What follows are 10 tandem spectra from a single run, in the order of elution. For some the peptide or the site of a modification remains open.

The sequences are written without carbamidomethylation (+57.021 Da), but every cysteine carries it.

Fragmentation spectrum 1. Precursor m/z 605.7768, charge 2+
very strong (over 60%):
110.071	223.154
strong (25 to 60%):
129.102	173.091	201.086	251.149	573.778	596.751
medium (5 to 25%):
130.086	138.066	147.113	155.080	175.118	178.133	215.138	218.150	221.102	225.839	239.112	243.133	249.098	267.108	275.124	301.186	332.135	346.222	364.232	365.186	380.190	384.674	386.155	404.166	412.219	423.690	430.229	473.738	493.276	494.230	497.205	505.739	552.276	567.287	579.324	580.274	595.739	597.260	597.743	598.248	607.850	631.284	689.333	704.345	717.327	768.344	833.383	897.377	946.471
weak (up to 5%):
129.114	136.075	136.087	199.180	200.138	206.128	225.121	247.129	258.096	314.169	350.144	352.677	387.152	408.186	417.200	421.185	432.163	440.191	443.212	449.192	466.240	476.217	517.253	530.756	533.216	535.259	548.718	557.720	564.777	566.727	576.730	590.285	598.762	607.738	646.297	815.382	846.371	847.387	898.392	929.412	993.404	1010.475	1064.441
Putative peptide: AEIEHHEM[+15.9949]AK
Estimated probability: 99%
Elemental formula: C50H79N15O18S
Fragment ions: immonium H 110.071, b2+ 201.086, a2+ 173.091, y1-H2O+ 129.102, prec-CH4SO++ 573.778, y1+ 147.113, y5+ 631.284, y5-CH4SO+ 567.287, y1-NH3+ 130.086, prec-NH3++ 597.260, y6-CH4SO+ 704.345, y8++ 505.739, internal EHH-H2O 386.155, y4+ 494.230, y6+ 768.344, y6++ 384.674, b5+ 580.274, y3-CH4SO+ 301.186, y7-CH4SO+ 833.383, y2+ 218.150, y7+ 897.377, y8-CH4SO+ 946.471, y4-CH4SO+ 430.229, y3+ 365.186, y8-CH4SO++ 473.738, internal EHH 404.166, a5+ 552.276, b8++ 497.205, b6+ 717.327, internal IEH 380.190, a6+ 689.333, b7++ 423.690, y6-CH4SO++ 352.677, b7+ 846.371, b3+ 314.169, y7-H2O++ 440.191, b8-CH4SO+ 929.412, b4+ 443.212, y8+ 1010.475, y4-H2O+ 476.217, b8+ 993.404, y7++ 449.192, internal IEHH 517.253, y2-H2O+ 200.138, b9+ 1064.441, y7-CH4SO++ 417.200

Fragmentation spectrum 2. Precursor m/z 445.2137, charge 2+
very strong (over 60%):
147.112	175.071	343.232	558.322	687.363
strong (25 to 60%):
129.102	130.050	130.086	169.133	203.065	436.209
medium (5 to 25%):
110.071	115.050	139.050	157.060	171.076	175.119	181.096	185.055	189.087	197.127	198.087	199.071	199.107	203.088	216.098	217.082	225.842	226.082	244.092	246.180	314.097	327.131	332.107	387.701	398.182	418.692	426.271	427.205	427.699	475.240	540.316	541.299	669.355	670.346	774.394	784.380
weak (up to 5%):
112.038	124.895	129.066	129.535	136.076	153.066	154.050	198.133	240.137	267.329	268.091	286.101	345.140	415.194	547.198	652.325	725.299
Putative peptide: DSENTPVK
Estimated probability: 99%
Elemental formula: C36H60N10O16
Fragment ions: a2+ 175.071, y6+ 687.363, y3+ 343.232, y1+ 147.112, y5+ 558.322, b2+ 203.065, prec-H2O++ 436.209, y1-NH3+ 130.086, y1-H2O+ 129.102, internal PV-CO 169.133, b2-H2O+ 185.055, b3-H2O+ 314.097, y6-H2O+ 669.355, y2+ 246.180, internal PV 197.127, internal SE-CO 189.087, y5-NH3+ 541.299, y7++ 387.701, internal SE 217.082, internal SE-H2O 199.071, y7+ 774.394, y5-H2O+ 540.316, internal EN-H2O 226.082, internal NT 216.098, y4-H2O+ 426.271, internal EN 244.092, internal TP 199.107, internal TP-H2O 181.096, internal NT-H2O 198.087, b3+ 332.107, b5+ 547.198, internal ENT 345.140

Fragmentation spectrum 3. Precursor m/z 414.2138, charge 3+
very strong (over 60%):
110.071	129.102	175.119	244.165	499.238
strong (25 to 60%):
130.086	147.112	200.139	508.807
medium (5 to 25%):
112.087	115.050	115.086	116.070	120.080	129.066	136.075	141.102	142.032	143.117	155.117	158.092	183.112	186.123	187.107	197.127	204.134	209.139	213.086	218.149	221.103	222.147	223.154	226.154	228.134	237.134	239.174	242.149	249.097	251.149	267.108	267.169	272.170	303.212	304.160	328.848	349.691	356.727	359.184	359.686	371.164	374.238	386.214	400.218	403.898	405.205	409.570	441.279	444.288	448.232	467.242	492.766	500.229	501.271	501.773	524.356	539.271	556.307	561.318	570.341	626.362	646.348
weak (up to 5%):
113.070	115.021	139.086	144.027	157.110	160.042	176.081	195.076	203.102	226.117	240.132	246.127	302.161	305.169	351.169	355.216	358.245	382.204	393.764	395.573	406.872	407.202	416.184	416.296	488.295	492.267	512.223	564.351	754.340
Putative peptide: HVM[+15.9949]QLEKDPK
Estimated probability: 80%
Fragment ions: y1-H2O+ 129.102, immonium H 110.071, y2+ 244.165, b8++ 499.238, y1+ 147.112, y1-NH3+ 130.086, a2+ 209.139, b2+ 237.134, y2-H2O+ 226.154, b5-H2O++ 304.160, y3+ 359.184, b4+ 512.223, b6+ 754.340

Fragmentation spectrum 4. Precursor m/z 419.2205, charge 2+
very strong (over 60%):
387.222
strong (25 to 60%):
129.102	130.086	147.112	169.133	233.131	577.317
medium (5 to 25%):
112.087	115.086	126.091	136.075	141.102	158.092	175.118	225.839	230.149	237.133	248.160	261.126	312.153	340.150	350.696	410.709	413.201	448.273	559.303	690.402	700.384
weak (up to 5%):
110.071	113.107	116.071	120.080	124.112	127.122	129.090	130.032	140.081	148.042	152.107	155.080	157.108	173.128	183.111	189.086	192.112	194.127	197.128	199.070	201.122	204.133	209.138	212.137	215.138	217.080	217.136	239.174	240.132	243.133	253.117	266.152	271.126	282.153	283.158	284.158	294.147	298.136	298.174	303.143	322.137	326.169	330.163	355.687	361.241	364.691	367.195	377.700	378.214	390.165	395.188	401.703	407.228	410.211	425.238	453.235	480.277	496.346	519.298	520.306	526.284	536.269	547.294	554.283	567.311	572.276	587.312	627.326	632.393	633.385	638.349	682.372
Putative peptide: M[+15.9949]IESLTK
Estimated probability: 99%
Elemental formula: C35H64N8O13S
Fragment ions: prec-CH4SO++ 387.222, a2+ 233.131, y5+ 577.317, y1-H2O+ 129.102, y1+ 147.112, y1-NH3+ 130.086, y2+ 248.160, y4+ 448.273, b2+ 261.126, prec-NH3++ 410.709, internal IES-H2O 312.153, y6+ 690.402, b4-CH4SO+ 413.201, y5-H2O+ 559.303, y2-H2O+ 230.149, b5-CH4SO+ 526.284, b3-CH4SO+ 326.169, b3+ 390.165, b2-CH4SO+ 197.128, prec-H2O++ 410.211, y3+ 361.241, internal IES 330.163, b5-H2O+ 572.276

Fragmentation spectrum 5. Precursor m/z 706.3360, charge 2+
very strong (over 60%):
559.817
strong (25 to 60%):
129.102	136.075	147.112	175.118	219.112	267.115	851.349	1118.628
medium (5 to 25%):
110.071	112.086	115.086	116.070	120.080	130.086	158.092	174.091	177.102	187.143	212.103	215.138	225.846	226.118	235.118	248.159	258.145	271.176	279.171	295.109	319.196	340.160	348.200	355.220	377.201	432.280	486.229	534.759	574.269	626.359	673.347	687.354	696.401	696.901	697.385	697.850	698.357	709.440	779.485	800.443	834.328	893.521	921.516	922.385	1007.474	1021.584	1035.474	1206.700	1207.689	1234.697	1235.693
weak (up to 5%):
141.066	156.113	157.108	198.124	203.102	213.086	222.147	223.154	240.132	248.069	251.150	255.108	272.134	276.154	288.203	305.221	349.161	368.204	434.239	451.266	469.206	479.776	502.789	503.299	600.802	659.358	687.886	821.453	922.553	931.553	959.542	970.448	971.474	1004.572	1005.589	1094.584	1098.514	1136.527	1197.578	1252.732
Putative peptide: RDVDYSDALTEK
Estimated probability: 99%
Elemental formula: C59H94N16O24
Fragment ions: immonium Y 136.075, b7+ 851.349, y1+ 147.112, y1-H2O+ 129.102, b4+ 486.229, y1-NH3+ 130.086, y2-H2O+ 258.145, y3+ 377.201, b8+ 922.385, immonium R-NH3 112.086, b9+ 1035.474, b7-NH3+ 834.328, a9+ 1007.474, b2-NH3+ 255.108, y2+ 276.154, b10+ 1136.527, b4-NH3+ 469.206, b2+ 272.134
Another precursor seems to contribute: YMPQNPHIIATK [z=2] - y2+ 248.159, b2+ 295.109, y3+ 319.196, y4+ 432.280, y8+ 893.521, y10+ 1118.628

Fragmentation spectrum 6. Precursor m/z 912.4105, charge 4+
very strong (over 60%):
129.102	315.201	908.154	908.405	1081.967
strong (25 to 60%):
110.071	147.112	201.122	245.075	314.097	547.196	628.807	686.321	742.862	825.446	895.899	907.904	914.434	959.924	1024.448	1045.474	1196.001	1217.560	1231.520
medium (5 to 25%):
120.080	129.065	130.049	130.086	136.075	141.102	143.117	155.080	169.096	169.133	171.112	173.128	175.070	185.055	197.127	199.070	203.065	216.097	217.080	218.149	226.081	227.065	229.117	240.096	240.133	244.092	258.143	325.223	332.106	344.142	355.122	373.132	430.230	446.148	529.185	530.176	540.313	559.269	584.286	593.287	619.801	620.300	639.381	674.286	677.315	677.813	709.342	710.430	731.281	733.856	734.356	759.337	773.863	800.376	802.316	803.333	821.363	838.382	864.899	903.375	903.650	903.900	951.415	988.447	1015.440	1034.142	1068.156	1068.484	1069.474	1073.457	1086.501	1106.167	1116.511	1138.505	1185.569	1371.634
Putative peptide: DSENTPVKGGTVADLDEQDEETVTAGGKEDEDPAK
Estimated probability: 99%
Elemental formula: C148H236N40O67
Fragment ions: y1-H2O+ 129.102, y20++ 1081.967, y3+ 315.201, prec-NH3++++ M+1 908.405, prec-NH3++++ 908.154, b14++ 686.321, b5+ 547.196, prec-H2O++++ 907.904, y19++ 1024.448, y17++ 895.899, b15++ 742.862, y2-NH3+ 201.122, y23++ 1231.520, y18++ 959.924, y1+ 147.112, internal DE 245.075, y12+ 1217.560, b3-H2O+ 314.097, b13++ 628.807, y10+ 1045.474, b16++ 800.376, internal NT 216.097, a2+ 175.070, b11-H2O+ 1068.484, y30+++ 1034.142, y21++ 1138.505, internal SE 217.080, internal EN 244.092, b12-H2O++ 584.286, b11+ 1086.501, b2-H2O+ 185.055, y11+ 1116.511, internal DL 229.117, y1-NH3+ 130.086, b12++ 593.287, internal SE-H2O 199.070, y23+++ 821.363, b2+ 203.065, y2+ 218.149, y16++ 838.382, b14-NH3++ 677.813, b14-H2O++ 677.315, b14+ 1371.634, y5+ 559.269, b5-H2O+ 529.185, internal PV-CO 169.133, b15-NH3++ 734.356, internal PVK 325.223, b13-NH3++ 620.300, y18-NH3++ 951.415, b15-H2O++ 733.856, internal PVKGGT 540.313, y9+ 988.447, y7+ 803.333, b13-H2O++ 619.801, b12+ 1185.569, internal AG 129.065, internal VA 171.112, internal DEQ-H2O 355.122, b17++ 864.899, internal EN-H2O 226.081, internal DEQ 373.132, y21+++ 759.337, b4+ 446.148, internal PA-CO 141.102, y20-NH3++ 1073.457, internal KE-H2O 240.133, b11-NH3+ 1069.474, y4+ 430.230, b5-NH3+ 530.176, internal DE-H2O 227.065, internal VA-CO 143.117, y14++ 709.342, internal PA 169.096, b3+ 332.106, internal PV 197.127, internal DLD 344.142, y15++ 773.863, internal KE 258.143, y19-H2O++ 1015.440

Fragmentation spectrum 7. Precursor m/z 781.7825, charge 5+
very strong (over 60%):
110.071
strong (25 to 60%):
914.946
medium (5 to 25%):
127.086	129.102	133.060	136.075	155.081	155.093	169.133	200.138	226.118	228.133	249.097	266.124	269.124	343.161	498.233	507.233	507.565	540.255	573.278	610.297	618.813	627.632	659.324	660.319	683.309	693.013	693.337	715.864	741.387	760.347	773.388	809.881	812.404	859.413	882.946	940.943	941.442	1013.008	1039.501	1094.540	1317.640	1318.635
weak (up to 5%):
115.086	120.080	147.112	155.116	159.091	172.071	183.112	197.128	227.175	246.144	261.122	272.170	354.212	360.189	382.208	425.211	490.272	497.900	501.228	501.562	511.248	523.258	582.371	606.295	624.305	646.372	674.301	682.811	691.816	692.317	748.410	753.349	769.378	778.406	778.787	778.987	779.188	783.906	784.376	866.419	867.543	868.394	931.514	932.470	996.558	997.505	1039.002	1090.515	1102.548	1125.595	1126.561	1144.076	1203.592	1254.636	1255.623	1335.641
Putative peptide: HQGTVTEDKNNASHVVYPVPGNLEEEEWVRPVM[+15.9949]K
Estimated probability: 99%
Elemental formula: C170H262N48O56S
Fragment ions: immonium H 110.071, y15++ 914.946, internal NL-CO 200.138, internal PGN 269.124, immonium Y 136.075, b2+ 266.124, internal PV-CO 169.133, internal NL 228.133, y1-H2O+ 129.102, y17++ 1013.008, b15+++ 540.255, b14+++ M+1 507.565, b16+++ 573.278, internal PG 155.081, b14+++ 507.233, b17+++ 627.632, y15+++ 610.297, b14++ 760.347, y15-CH4SO++ 882.946, b17++ M+1 941.442, y10+ 1318.635, b16++ 859.413, b2-NH3+ 249.097, y18++ 1094.540, b19+++ 693.013, b17++ 940.943, internal PG-CO 127.086, b19++ M+1 1039.501, b15++ 809.881, b13-NH3++ 683.309, b7+ 753.349, internal PV 197.128, b13++ M+1 692.317, y5+ 646.372, b5+ 523.258, b13++ 691.816, b19++ 1039.002, y10-CH4SO+ 1254.636, immonium W 159.091, y1+ 147.112, y19++ 1144.076, internal PGNL 382.208, y5-CH4SO+ 582.371, y7+ 931.514, internal YP 261.122, y24+++ 932.470, b6+ 624.305, y14++ 866.419, y4+ 490.272, internal VYP 360.189, y8-CH4SO+ 996.558, b6-H2O+ 606.295, internal GN 172.071, b13-H2O++ 682.811, y9-CH4SO+ 1125.595, internal PGNLE 511.248

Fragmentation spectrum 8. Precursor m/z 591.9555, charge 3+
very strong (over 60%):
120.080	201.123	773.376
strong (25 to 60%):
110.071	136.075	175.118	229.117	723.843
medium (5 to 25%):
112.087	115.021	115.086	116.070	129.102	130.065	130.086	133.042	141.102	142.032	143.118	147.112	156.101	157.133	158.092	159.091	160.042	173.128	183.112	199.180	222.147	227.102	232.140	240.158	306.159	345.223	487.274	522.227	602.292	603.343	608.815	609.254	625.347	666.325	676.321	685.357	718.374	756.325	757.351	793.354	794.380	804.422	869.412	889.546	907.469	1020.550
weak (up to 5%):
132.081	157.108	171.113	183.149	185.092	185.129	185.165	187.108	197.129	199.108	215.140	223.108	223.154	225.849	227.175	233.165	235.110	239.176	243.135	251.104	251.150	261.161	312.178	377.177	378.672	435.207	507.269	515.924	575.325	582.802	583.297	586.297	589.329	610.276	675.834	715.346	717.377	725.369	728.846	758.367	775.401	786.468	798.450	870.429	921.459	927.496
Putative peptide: DIVDDNEVRDLISDR
Estimated probability: 99%
Elemental formula: C72H120N22O30
Fragment ions: a2+ 201.123, y13++ 773.376, y1+ 175.118, y12++ 723.843, b2+ 229.117, y11++ 666.325, y1-NH3+ 158.092, immonium R-NH3 112.087, y5+ 603.343, y10++ 608.815, y6+ 718.374, y8++ 487.274, y13+++ 515.924, y1-H2O+ 157.108, y3+ 377.177

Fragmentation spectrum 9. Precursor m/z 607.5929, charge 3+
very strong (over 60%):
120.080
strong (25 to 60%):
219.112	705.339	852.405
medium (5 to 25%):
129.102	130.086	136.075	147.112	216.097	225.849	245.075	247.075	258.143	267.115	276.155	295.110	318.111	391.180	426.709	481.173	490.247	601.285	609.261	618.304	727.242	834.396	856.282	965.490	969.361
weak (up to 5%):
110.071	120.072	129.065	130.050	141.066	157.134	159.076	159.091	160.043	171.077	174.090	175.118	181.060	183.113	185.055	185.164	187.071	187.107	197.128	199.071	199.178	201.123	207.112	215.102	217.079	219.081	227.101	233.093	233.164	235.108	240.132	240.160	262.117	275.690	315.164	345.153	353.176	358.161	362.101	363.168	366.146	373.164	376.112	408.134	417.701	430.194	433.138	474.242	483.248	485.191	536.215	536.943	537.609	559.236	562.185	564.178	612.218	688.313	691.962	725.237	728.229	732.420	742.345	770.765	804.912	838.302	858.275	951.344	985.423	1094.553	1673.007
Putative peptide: YMADMDELFSQVDEK
Estimated probability: 99%
Elemental formula: C78H117N17O29S2
Fragment ions: immonium F 120.080, y6+ 705.339, y7+ 852.405, immonium Y 136.075, a2+ 267.115, b7+ 856.282, y2+ 276.155, y1-H2O+ 129.102, y3+ 391.180, b8+ 969.361, internal SQ 216.097, b2+ 295.110, y1+ 147.112, y2-H2O+ 258.143, internal DE 245.075, y5+ 618.304, y4+ 490.247, y7++ 426.709, internal DM 247.075, b6+ 727.242, y1-NH3+ 130.086, y5-NH3+ 601.285, y8+ 965.490, internal MAD 318.111, b4+ 481.173, y7-H2O+ 834.396, internal FS-CO 207.112, internal DM-CO 219.081, internal ADMD 433.138, b3+ 366.146, y6++ 353.176, y6-NH3+ 688.313, y8++ 483.248, internal VD 215.102, internal DMD 362.101, internal FS 235.108, b5+ 612.218, internal DE-CO 217.079, internal SQVD 430.194, b8-H2O+ 951.344, internal AD-CO 159.076, y3-H2O+ 373.164, y8-H2O++ 474.242, internal DEL 358.161, internal SQV 315.164, internal VD-CO 187.107, internal AD 187.071, y7-H2O++ 417.701

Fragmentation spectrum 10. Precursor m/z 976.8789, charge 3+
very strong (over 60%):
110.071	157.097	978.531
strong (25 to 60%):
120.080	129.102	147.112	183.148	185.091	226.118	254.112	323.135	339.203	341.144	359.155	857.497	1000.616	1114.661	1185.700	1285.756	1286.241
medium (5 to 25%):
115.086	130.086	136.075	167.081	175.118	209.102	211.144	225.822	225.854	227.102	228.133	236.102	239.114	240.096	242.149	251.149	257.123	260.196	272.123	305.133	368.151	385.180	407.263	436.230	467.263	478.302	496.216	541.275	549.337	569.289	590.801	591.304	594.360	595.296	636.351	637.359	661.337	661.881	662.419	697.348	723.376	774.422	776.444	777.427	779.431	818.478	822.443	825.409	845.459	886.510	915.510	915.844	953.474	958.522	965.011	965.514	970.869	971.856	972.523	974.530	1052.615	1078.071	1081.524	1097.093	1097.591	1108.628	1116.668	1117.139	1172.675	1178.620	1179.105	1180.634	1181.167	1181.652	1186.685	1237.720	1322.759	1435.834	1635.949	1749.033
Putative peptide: SPSSPLQQQQVLSILHANPQLLAAFIK
Estimated probability: 99%
Elemental formula: C133H218N36O38
Fragment ions: a2+ 157.097, immonium H 110.071, b2+ 185.091, immonium F 120.080, b3-H2O+ 254.112, y9+ 1000.616, internal PLQ 339.203, b4-H2O+ 341.144, y1+ 147.112, y23++ 1285.756, y11+ 1185.700, internal PQ 226.118, y10+ 1114.661, b4+ 359.155, y1-H2O+ 129.102, internal PL-CO 183.148, b3+ 272.123, y12+ 1322.759, y5+ 549.337, y2+ 260.196, y3+ 407.263, internal QQ 257.123, y13+ 1435.834, b18++ M+1 965.514, y4+ 478.302, y1-NH3+ 130.086, internal PL 211.144, b2-H2O+ 167.081, b6+ 569.289, internal PLQQ 467.263, y24+++ 886.510, prec-H2O+++ 970.869, y12++ 661.881, b22-H2O++ 1181.652, b7+ 697.348, y6+ 662.419, internal QQQ 385.180, y15++ 818.478, internal LH 251.149, y15+ 1635.949, internal LQ 242.149, b18++ 965.011, y19++ 1052.615, internal LHAN 436.230, b8+ 825.409, internal HA 209.102, b10+ 1081.524, internal QV 228.133, internal PLQQQQ 723.376, internal PQLLAA 594.360, y16+ 1749.033, b9+ 953.474

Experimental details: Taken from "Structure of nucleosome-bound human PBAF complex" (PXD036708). The sample was prepared from Homo sapiens. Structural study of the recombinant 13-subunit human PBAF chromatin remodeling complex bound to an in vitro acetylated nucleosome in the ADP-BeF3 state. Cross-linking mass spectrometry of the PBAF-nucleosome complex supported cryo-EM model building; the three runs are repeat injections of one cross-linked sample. Conditions of this sample: strain: Expi293F; material: purified recombinant PBAF complex bound to acetylated nucleosome; treatment: DSS cross-linking with ADP-BeF3. Digest: trypsin. MS2 spectra: HCD, acquired on Q Exactive.